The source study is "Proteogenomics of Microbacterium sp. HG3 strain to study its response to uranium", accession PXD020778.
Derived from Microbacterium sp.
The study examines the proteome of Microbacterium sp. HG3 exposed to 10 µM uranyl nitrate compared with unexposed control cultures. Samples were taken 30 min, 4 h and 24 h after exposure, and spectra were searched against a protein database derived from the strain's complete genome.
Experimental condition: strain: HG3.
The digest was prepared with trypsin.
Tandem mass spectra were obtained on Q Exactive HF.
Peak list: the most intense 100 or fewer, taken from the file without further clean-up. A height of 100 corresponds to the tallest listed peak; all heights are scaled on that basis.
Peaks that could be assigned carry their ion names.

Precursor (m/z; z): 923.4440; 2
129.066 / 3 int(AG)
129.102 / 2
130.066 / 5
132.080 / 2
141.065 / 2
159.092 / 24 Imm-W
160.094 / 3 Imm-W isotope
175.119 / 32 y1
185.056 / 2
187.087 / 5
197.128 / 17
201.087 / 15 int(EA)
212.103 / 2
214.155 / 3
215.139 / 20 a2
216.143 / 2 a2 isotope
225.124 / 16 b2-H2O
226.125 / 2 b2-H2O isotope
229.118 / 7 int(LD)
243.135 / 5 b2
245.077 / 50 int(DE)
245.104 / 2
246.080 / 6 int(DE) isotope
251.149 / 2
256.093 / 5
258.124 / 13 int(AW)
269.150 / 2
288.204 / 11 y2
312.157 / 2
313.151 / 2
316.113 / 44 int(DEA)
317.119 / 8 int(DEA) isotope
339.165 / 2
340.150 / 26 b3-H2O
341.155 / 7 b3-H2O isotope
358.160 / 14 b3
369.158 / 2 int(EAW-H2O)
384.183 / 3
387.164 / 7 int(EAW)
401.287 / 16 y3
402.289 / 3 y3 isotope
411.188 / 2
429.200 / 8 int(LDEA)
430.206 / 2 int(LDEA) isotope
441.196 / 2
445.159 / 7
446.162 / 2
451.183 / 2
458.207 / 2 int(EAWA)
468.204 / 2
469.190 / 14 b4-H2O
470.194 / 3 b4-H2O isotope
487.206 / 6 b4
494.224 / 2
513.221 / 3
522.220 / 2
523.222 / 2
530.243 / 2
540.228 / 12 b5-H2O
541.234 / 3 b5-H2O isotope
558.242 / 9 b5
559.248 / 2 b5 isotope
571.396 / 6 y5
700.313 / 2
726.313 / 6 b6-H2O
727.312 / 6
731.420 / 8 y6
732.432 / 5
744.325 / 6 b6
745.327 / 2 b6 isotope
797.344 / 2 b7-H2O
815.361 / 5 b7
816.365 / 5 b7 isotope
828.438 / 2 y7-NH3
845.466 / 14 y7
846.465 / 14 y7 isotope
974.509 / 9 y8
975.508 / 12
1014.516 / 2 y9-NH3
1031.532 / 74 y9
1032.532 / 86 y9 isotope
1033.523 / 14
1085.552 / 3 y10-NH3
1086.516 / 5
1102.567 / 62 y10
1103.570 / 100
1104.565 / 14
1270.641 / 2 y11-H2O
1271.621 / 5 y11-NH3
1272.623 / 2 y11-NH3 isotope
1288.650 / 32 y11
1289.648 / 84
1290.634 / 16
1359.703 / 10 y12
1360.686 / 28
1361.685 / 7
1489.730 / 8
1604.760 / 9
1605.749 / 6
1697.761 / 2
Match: Q[+0.9840]LDEAWAGENC[+57.0215]GLLLR
Assignment confidence: 99%
Molecular formula: C79H124N22O27S | Calculated monoisotopic mass: 1844.8727 Da | Error: +0.4 ppm | Bonds covered: 13 of 15